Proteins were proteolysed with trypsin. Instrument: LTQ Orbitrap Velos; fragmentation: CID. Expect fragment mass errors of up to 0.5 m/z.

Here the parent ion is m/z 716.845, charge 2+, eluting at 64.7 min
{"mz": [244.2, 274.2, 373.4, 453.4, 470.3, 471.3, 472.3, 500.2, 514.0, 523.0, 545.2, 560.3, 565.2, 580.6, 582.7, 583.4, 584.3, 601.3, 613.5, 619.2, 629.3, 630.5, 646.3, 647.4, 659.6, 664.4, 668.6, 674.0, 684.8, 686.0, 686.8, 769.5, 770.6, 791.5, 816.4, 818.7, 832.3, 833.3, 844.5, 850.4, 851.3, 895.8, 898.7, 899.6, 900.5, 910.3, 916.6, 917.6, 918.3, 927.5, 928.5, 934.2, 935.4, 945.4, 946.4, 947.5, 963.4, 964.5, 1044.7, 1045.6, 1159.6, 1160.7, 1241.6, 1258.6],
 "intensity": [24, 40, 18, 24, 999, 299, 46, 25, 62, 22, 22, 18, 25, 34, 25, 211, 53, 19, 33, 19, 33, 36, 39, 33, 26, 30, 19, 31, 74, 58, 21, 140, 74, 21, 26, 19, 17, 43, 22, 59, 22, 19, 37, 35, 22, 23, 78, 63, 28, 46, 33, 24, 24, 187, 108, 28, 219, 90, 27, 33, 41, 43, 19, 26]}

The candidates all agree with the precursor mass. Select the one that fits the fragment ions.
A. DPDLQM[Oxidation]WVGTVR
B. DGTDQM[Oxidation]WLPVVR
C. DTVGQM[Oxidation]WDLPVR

Candidate B.

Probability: 99%
Explained peaks:
- y3, 373.4
- y4-17, 453.4
- y4, 470.3
- y4 isotope, 471.3
- b5-17, 500.2
- y8^2, 523.0
- y5, 583.4
- y5 isotope, 584.3
- b6-18, 646.3
- y11^2, 659.6
- b6, 664.4
- y6, 769.5
- y6 isotope, 770.6
- b7-18, 832.3
- b7-17, 833.3
- b7, 850.4
- b7 isotope, 851.3
- y7, 916.6
- a8, 935.4
- b8-18, 945.4
- b8, 963.4
- b8 isotope, 964.5
- y8, 1044.7
- b11-17, 1241.6
- b11, 1258.6